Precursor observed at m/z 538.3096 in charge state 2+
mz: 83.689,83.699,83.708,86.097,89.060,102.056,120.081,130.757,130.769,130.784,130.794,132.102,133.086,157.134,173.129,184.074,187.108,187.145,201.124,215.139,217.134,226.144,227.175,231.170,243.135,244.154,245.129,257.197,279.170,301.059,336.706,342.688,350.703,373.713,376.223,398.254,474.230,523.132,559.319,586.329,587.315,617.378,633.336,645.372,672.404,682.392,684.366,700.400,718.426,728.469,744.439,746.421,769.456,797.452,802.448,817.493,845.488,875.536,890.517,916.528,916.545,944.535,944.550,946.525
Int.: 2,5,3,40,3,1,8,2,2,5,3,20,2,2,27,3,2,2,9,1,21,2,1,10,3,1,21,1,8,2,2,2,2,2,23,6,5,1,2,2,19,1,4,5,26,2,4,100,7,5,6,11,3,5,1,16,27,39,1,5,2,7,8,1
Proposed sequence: TRSELLPFL (almost certain)
PTMs: none
Calculated mass: 1074.6073 Da
Error: -2.5 ppm
Bonds covered: 5 of 8
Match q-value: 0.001
Residues the ladder does not order: T1-E4
What each peak is: 86.097 imm(L/I), 102.056 imm(E), 120.081 imm(F), 132.102 y1, 215.139 internal EL-28, 217.134 internal PF-28, 227.175 internal LL, 243.135 internal EL, 245.129 internal PF, 279.170 y2, 350.703 b6^2, 376.223 y3, 474.230 b4, 559.319 a5, 587.315 b5, 672.404 a6, 682.392 b6-18, 700.400 b6, 769.456 a7, 797.452 b7
Apparently also in the isolation window: SLFERLVVL/2 at m/z 538.33, with 201.124 b2, 231.170 y2, 633.336 b5, 728.469 y6, 746.421 b6, 845.488 b7, 875.536 y7

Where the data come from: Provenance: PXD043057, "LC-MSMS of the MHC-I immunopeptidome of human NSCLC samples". Species: Homo sapiens. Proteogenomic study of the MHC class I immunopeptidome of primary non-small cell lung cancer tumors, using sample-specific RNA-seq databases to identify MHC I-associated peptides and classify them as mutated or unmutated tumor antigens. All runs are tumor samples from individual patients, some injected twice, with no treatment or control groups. Was there a digestion step? No, the peptides were measured without protease treatment. Note that the instrument was orbitrap.